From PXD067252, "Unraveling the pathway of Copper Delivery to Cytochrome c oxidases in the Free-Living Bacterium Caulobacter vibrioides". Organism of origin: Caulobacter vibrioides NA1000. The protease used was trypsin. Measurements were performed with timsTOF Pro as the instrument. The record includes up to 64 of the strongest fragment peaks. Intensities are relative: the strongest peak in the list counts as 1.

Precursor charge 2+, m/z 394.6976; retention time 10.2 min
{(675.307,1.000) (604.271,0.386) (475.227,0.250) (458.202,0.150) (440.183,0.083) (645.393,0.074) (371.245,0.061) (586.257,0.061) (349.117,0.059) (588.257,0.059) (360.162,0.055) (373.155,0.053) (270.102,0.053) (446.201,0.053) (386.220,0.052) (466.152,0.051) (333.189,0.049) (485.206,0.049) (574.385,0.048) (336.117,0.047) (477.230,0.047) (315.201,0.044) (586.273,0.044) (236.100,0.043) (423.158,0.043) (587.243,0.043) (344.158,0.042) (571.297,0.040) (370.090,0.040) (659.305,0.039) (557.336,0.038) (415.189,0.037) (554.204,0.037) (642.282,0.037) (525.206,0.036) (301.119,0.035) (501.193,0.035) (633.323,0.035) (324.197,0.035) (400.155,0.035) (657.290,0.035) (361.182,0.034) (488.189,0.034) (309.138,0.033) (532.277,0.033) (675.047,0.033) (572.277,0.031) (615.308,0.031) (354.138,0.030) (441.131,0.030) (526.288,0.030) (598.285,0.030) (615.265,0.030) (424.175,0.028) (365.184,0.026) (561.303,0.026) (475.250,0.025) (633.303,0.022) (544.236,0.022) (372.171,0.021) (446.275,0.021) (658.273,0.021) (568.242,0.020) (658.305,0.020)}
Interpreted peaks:
361.182,y3 +GER
475.227,y4 +N
604.271,y5 +E
675.307,y6 +A
344.158,y3-NH3
458.202,y4-NH3
586.257,y5-H2O
587.243,y5-NH3
657.290,y6-H2O
658.273,y6-NH3
Proposed sequence: IAENGER (98%)
Molecular formula: C31H53N11O13
Calculated mass: 787.3824 Da
Precursor mass error: -2.3 ppm
Cleavages seen: 4 of 6
Taxon: Caulobacter vibrioides
Observed mass: 787.381 Da